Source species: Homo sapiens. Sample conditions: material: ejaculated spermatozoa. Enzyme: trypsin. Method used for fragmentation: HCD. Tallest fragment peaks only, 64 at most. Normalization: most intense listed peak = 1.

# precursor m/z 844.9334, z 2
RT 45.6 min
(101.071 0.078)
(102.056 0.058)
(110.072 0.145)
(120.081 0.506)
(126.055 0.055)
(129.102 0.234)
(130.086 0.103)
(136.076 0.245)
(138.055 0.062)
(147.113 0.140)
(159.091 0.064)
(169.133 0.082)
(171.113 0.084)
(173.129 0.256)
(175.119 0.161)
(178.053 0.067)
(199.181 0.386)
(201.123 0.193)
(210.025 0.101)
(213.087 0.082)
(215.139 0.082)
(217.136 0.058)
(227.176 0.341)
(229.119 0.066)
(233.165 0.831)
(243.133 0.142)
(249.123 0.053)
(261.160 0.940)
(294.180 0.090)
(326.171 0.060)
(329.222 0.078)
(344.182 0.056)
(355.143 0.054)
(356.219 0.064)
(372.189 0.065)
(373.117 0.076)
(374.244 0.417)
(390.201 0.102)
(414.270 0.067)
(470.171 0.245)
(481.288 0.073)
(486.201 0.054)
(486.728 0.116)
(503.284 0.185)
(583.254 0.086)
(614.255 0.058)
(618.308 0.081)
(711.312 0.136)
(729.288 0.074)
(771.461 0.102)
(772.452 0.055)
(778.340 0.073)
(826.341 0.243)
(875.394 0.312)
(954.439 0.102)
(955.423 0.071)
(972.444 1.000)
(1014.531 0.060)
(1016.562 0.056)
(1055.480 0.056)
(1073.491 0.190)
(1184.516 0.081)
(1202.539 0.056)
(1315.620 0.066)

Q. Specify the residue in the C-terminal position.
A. Lysine [K].

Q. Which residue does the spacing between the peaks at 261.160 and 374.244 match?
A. Taking the difference yields 113.084, in agreement with leucine or isoleucine (L/I), residue mass 113.084.

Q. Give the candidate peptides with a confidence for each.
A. FILLETPPC[+57.0215]DLQDK (confidence 0.99)

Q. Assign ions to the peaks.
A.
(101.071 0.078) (imm. Q)
(102.056 0.058) (imm. E)
(110.072 0.145) (?)
(120.081 0.506) (imm. F)
(126.055 0.055) (?)
(129.102 0.234) (y1-18)
(130.086 0.103) (y1-17)
(136.076 0.245) (?)
(138.055 0.062) (?)
(147.113 0.140) (y1)
(159.091 0.064) (?)
(169.133 0.082) (?)
(171.113 0.084) (?)
(173.129 0.256) (?)
(175.119 0.161) (?)
(178.053 0.067) (?)
(199.181 0.386) (int. IL-28)
(201.123 0.193) (int. DL-28)
(210.025 0.101) (?)
(213.087 0.082) (?)
(215.139 0.082) (int. LE-28)
(217.136 0.058) (?)
(227.176 0.341) (int. IL)
(229.119 0.066) (int. DL)
(233.165 0.831) (a2)
(243.133 0.142) (int. LE)
(249.123 0.053) (?)
(261.160 0.940) (b2)
(294.180 0.090) (?)
(326.171 0.060) (int. LET-18)
(329.222 0.078) (?)
(344.182 0.056) (int. LET)
(355.143 0.054) (int. PPC[+57.0215])
(356.219 0.064) (int. LLE)
(372.189 0.065) (y3-18)
(373.117 0.076) (int. PC[+57.0215]D)
(374.244 0.417) (b3)
(390.201 0.102) (y3)
(414.270 0.067) (?)
(470.171 0.245) (int. PPC[+57.0215]D)
(481.288 0.073) (?)
(486.201 0.054) (int. PC[+57.0215]DL)
(486.728 0.116) (y8^2)
(503.284 0.185) (y4)
(583.254 0.086) (int. PPC[+57.0215]DL)
(614.255 0.058) (?)
(618.308 0.081) (y5)
(711.312 0.136) (int. PPC[+57.0215]DLQ)
(729.288 0.074) (int. PC[+57.0215]DLQD)
(771.461 0.102) (?)
(772.452 0.055) (?)
(778.340 0.073) (y6)
(826.341 0.243) (?)
(875.394 0.312) (y7)
(954.439 0.102) (y8-18)
(955.423 0.071) (y8-17)
(972.444 1.000) (y8)
(1014.531 0.060) (?)
(1016.562 0.056) (?)
(1055.480 0.056) (y9-18)
(1073.491 0.190) (y9)
(1184.516 0.081) (y10-18)
(1202.539 0.056) (y10)
(1315.620 0.066) (y11)

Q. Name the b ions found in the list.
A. b2 and b3.

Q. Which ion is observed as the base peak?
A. Peak m/z 972.444 -> y8: the last 8 residues (PPCDLQDK), charge 1+.

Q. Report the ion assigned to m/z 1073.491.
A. m/z 1073.491, ion y9, the last 9 residues (TPPCDLQDK), charge 1+.

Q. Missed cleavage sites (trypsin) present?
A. None present.